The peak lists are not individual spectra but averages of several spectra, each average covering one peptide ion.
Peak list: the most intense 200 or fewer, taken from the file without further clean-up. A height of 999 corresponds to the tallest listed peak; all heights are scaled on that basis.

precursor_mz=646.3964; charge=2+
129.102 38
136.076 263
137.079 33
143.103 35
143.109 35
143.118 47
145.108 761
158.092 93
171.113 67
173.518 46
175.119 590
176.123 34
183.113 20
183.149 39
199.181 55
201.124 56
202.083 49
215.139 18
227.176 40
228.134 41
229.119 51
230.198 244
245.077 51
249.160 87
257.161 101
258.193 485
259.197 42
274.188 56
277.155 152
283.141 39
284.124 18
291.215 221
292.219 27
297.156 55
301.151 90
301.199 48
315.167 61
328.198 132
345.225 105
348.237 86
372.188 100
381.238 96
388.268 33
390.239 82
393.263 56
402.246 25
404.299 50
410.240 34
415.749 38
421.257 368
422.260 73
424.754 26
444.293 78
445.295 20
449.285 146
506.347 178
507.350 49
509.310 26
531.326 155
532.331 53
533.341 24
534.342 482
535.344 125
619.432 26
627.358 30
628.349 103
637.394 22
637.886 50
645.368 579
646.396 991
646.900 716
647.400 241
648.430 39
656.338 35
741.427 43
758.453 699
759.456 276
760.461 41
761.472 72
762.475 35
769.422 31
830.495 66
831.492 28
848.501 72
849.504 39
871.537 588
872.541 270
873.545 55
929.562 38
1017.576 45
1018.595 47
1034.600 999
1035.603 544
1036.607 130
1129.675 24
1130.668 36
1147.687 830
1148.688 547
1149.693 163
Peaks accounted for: 175.119 -> y1, 274.188 -> y2, 345.225 -> y3, 444.293 -> y4, 531.326 -> y5, 758.453 -> y7, 871.537 -> y8, 1034.600 -> y9, 258.193 -> b1, 421.257 -> b2, 534.342 -> b3, 761.472 -> b5, 848.501 -> b6, 158.092 -> y1-NH3, 257.161 -> y2-NH3, 328.198 -> y3-NH3, 627.358 -> y6-H2O, 628.349 -> y6-NH3, 741.427 -> y7-NH3, 1017.576 -> y9-NH3, 830.495 -> b6-H2O, 929.562 -> b7-H2O, 230.198 -> a1, 393.263 -> a2, 506.347 -> a3, 637.394 -> parent-H2O++, 637.886 -> parent-NH3++, 646.396 -> parent++, 143.118 -> int. VA-CO, 171.113 -> int. VA, 199.181 -> int. LI-CO, 202.083 -> int. NS, 227.176 -> int. LI, 228.134 -> int. IN, 249.160 -> int. YL-CO, 277.155 -> int. YL, 283.141 -> int. NSV-H2O, 297.156 -> int. INS-H2O, 301.151 -> int. NSV, 315.167 -> int. INS, 372.188 -> int. NSVA, 390.239 -> int. YLI, 136.076 -> Imm-Y, 145.108 -> whole tag, 137.079 -> Imm-Y isotope, 176.123 -> y1 isotope, 259.197 -> b1 isotope, 422.260 -> b2 isotope, 445.295 -> y4 isotope, 507.350 -> a3 isotope, 532.331 -> y5 isotope, 533.341 -> y5 2nd isotope, 535.344 -> b3 isotope, 646.900 -> parent++ isotope, 647.400 -> parent++ 2nd isotope, 759.456 -> y7 isotope, 760.461 -> y7 2nd isotope, 762.475 -> b5 isotope, 831.492 -> b6-H2O isotope, 849.504 -> b6 isotope, 872.541 -> y8 isotope, 873.545 -> y8 2nd isotope, 1018.595 -> y9-NH3 isotope, 1035.603 -> y9 isotope, 1036.607 -> y9 2nd isotope
Possible identities: {"(+144.10)-LYLINSVAVR": "99%"}
Modified residues: an iTRAQ 4-plex tag on the N-terminus
Theoretical neutral mass: 1290.7782 Da
Cleavages seen: 8 of 9

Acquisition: organism=Plasmodium falciparum. Precursors were fragmented using HCD.